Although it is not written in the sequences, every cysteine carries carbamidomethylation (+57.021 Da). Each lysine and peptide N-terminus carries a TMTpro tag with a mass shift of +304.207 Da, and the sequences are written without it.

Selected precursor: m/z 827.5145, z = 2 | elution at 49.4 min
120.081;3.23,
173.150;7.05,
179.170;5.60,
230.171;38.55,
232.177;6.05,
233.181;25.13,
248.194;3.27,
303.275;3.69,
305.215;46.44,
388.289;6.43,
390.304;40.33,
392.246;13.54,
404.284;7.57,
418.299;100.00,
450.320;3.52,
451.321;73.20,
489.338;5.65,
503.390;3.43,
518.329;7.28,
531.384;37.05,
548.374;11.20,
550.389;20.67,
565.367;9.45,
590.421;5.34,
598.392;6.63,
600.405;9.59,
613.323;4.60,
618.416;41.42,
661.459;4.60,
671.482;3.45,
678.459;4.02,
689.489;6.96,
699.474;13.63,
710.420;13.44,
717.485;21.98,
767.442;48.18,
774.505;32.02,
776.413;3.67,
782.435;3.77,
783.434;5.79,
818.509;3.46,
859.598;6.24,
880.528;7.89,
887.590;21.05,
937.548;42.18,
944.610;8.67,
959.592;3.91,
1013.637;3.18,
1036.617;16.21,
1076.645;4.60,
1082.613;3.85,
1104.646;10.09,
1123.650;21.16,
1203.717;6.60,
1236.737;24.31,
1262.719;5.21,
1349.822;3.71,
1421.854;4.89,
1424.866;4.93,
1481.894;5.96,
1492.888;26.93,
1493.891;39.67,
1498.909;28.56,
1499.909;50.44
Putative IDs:
#1 ILSVGIGCVK, probability 99%
Elemental formula: C62[13C]14H134N14[15N]4O19S
Monoisotopic mass: 1653.0144 Da
Error: +0.0 ppm
Share of listed intensity explained: 65%
Bonds covered: 9 of 9
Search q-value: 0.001
Protein match: Kinesin-like protein KIF13B (KIF13B, Q9NQT8)
Protein positions: 1051-1060
Species: Homo sapiens
Precursor neutral mass: 1653.014 Da
Termini: one end was not made by the enzyme
Order taken from the database: none
Marked peaks: [(305.215, "cleaved tag"), (390.304, "a1"), (418.299, "b1"), (451.321, "y1"), (503.390, "a2"), (531.384, "b2"), (550.389, "y2"), (590.421, "a3"), (600.405, "b3-H2O"), (618.416, "b3"), (689.489, "a4"), (699.474, "b4-H2O"), (710.420, "y3"), (717.485, "b4"), (767.442, "y4"), (774.505, "b5"), (818.509, "precursor-H2O 2+"), (859.598, "a6"), (880.528, "y5"), (887.590, "b6"), (937.548, "y6"), (944.610, "b7"), (1036.617, "y7"), (1076.645, "a8"), (1104.646, "b8"), (1123.650, "y8"), (1203.717, "b9"), (1236.737, "y9")]

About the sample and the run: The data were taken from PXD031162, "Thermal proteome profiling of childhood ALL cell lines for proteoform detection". Organism(s): Homo sapiens. Recorded for this sample: material: cells; health: childhood B cell precursor acute lymphoblastic leukemia; extract: soluble protein after heat treatment; fraction: 56. Proteolysis was carried out with trypsin. Peptides were fragmented with HCD and the spectra were recorded on Q Exactive HF.